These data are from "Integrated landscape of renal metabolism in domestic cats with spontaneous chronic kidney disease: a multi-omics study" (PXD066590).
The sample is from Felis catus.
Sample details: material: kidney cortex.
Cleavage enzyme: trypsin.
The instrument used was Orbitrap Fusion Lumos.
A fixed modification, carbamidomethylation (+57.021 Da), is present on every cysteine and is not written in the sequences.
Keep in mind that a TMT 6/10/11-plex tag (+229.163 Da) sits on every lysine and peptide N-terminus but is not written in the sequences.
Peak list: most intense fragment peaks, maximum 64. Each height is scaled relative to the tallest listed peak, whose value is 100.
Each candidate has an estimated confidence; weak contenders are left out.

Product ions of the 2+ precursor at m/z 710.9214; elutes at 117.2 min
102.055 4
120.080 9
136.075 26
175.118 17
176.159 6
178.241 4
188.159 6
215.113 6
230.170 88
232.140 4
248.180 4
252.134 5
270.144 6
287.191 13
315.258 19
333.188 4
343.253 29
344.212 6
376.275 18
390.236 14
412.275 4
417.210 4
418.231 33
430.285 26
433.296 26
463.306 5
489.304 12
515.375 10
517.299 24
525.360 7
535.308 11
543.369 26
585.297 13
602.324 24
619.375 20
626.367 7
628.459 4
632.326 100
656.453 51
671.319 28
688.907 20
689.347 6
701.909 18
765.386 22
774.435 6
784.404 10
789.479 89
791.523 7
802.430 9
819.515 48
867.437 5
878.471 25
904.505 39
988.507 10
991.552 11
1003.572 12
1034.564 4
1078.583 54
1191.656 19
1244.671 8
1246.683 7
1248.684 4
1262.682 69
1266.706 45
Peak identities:
136.075	Imm-Y
175.118	y1
215.113	y2-NH3
230.170	tag ion
232.140	y2
252.134	int PAT-H2O
270.144	int PAT
315.258	a1
333.188	y3
343.253	b1
390.236	int ILY
412.275	b2-H2O
417.210	y4-NH3
430.285	b2
515.375	a3
525.360	b3-H2O
543.369	b3
585.297	y6-NH3
602.324	y6
628.459	a4
656.453	b4
701.909	p-H2O++
765.386	y7
791.523	a5
819.515	b5
878.471	y8
991.552	y9
1078.583	y10
Best hit: LSILYPATTGR (confidence 99%)
Elemental formula: C62[13C]4H110N15[15N]O18
Calculated mass: 1419.8289 Da
Matched intensity: 45%
Protein: Peroxiredoxin-6 (PRDX6, A0ABI7WE97)
Location: 167-177
Protein's organism: Felis catus